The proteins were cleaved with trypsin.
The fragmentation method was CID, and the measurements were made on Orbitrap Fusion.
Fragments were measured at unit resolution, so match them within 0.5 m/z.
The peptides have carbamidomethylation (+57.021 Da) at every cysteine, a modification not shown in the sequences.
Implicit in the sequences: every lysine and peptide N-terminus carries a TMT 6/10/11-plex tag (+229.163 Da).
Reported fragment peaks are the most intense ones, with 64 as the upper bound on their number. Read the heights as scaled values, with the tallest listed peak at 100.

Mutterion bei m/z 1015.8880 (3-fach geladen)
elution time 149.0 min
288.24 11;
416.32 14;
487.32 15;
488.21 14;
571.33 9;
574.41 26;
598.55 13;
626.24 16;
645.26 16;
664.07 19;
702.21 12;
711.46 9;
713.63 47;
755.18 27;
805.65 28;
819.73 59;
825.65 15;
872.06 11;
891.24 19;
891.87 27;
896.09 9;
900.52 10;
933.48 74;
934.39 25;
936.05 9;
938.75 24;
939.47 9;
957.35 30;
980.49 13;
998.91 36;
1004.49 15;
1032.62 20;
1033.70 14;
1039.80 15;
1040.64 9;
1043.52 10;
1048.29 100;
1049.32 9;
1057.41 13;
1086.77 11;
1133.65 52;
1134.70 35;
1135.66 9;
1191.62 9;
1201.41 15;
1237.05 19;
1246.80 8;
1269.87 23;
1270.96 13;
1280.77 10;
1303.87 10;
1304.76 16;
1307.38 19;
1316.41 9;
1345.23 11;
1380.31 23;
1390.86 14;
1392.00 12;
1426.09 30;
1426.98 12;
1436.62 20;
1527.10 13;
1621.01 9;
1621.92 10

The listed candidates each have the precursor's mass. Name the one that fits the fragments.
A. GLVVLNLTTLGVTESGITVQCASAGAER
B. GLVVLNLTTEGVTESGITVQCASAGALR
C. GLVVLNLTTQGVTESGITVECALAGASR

Choice B, GLVVLNLTTEGVTESGITVQCASAGALR. Matched fragment ions of the b and y series: 8 for A, 23 for B and 16 for C.

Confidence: 99%
Peaks accounted for: {"288.24": "y_2", "416.32": "y_4", "487.32": "y_5", "574.41": "y_6", "598.55": "b_4", "711.46": "b_5", "713.63": "b_12(2+)", "819.73": "b_14-H2O(2+)", "825.65": "b_6", "872.06": "b_15(2+)", "900.52": "b_16(2+)", "933.48": "y_9", "934.39": "y_9+i", "938.75": "b_7", "957.35": "b_17(2+)", "998.91": "b_18-H2O(2+)", "1004.49": "y_20(2+)", "1032.62": "y_10", "1033.70": "y_10+i", "1039.80": "b_8", "1040.64": "b_8+i", "1048.29": "b_19-H2O(2+)", "1057.41": "b_19(2+)", "1133.65": "y_11", "1134.70": "y_11+i", "1201.41": "b_21(2+)", "1237.05": "b_22(2+)", "1246.80": "y_12", "1269.87": "b_10", "1270.96": "b_10+i", "1303.87": "y_13", "1390.86": "y_14", "1392.00": "y_14+i", "1426.09": "b_12", "1426.98": "b_12+i", "1436.62": "b_27(2+)", "1527.10": "b_13", "1621.01": "y_16", "1621.92": "y_16+i"}